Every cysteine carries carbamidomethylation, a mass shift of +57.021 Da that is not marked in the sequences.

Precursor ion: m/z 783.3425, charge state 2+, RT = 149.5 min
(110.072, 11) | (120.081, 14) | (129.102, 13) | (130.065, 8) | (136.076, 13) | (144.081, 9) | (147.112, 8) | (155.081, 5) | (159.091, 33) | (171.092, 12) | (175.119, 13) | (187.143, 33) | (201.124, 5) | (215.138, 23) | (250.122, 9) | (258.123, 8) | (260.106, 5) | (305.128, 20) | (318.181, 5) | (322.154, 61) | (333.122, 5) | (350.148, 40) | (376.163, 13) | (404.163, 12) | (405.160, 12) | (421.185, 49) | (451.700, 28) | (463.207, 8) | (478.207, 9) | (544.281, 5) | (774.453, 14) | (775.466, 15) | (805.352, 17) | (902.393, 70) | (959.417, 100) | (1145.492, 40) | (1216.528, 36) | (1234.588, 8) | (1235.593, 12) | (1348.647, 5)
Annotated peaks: 175.119 y1, 463.207 y3, 902.393 y7, 451.700 y7++, 959.417 y8, 1145.492 y9, 1216.528 y10, 350.148 b2, 421.185 b3, 322.154 a2, 155.081 GP internal, 258.123 AW internal, 260.106 MQ internal, 478.207 YAWG internal, 136.076 immonium Y, 159.091 immonium W
Putative peptide: WYAWGPPNMQCR
Certainty: confident, 99%
Not ruled out: none
Precursor mass error: +0.0 ppm; Share of listed intensity explained: 64%; Bond coverage: 6 of 11; Source protein: Metastasis-associated protein MTA2 (MTA2, O94776); Location: 378-389; Species: Homo sapiens; Observed mass: 1564.670 Da; Order not shown by the fragments: W1-Y2, P6-M9, Q10-C11

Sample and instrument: Organism(s): Homo sapiens. Experimental condition: strain: K562; treatment: none (nuclear proteome); extract: nuclear extract, FASP digest; method: label-free, UPS2 spike-in. Fragmentation by HCD.